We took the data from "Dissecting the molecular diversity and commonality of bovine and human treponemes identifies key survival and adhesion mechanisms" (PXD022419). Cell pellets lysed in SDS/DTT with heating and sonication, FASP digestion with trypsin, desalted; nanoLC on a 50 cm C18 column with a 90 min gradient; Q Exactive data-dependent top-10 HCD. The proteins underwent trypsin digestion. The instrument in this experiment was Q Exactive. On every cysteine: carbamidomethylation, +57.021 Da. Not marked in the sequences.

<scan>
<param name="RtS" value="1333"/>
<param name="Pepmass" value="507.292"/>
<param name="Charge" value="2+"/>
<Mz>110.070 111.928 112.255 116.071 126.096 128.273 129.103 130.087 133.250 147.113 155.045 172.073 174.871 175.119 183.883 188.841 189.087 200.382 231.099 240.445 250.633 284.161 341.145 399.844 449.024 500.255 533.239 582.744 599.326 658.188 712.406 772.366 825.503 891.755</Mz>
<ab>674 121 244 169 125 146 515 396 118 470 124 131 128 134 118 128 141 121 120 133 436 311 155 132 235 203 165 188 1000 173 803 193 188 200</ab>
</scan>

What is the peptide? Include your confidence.
STIIVHSTR
Assignment confidence: 0.99

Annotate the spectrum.
H immonium = 110.070, y1 = 175.119, b2 = 189.087, y4 2+ = 250.633, b3-H2O = 284.161, y4 = 500.255, y5 = 599.326, y6 = 712.406